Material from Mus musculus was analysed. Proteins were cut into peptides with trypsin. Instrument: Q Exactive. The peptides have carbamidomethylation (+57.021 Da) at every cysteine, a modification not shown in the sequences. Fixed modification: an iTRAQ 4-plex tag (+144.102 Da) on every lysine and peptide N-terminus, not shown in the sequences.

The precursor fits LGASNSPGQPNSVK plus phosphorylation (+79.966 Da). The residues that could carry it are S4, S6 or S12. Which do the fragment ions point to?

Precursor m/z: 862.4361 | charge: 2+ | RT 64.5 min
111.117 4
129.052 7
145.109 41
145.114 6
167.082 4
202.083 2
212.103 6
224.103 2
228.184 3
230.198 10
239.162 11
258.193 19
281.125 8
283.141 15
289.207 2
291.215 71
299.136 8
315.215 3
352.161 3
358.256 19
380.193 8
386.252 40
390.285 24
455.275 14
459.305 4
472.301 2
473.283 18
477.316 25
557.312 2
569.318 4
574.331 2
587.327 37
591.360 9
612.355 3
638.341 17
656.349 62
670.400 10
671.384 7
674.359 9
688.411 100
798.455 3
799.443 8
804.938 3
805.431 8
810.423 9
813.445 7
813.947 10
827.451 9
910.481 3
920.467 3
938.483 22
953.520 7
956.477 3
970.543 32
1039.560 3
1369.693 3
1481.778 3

The modification lies on S6, hence LGASNS[+79.9663]PGQPNSVK. Ion evidence (b4+ at 473.283 and b5+ at 587.327) fits S6, not S4. The fragment evidence, y3+ at 477.316, y5+ at 688.411 and y8+ at 970.543, agrees with S6 but not with S12.

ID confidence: 99%
Marked peaks: tag ion at 145.109, int(SN) at 202.083, int(PN) at 212.103, a1+ at 230.198, b1+ at 258.193, int(PNS-H2O) at 281.125, int(PGQ) at 283.141, y1+ at 291.215, int(PNS) at 299.136, b2+ at 315.215, a3+ at 358.256, int(PGQP) at 380.193, b3+ at 386.252, y2+ at 390.285, b4-H2O+ at 455.275, y3-H2O+ at 459.305, b4+ at 473.283, y3+ at 477.316, b5-H2O+ at 569.318, y4-NH3+ at 574.331, b5+ at 587.327, y4+ at 591.360, b6-H3PO4+ at 656.349, y5-H2O+ at 670.400, y5-NH3+ at 671.384, y5+ at 688.411, y6-H2O+ at 798.455, y6-NH3+ at 799.443, b8-H3PO4+ at 810.423, prec-H3PO4++ at 813.445, prec-H3PO4++ iso1 at 813.947, b9-H3PO4+ at 938.483, y8-NH3+ at 953.520, y8+ at 970.543, y9-H3PO4+ at 1039.560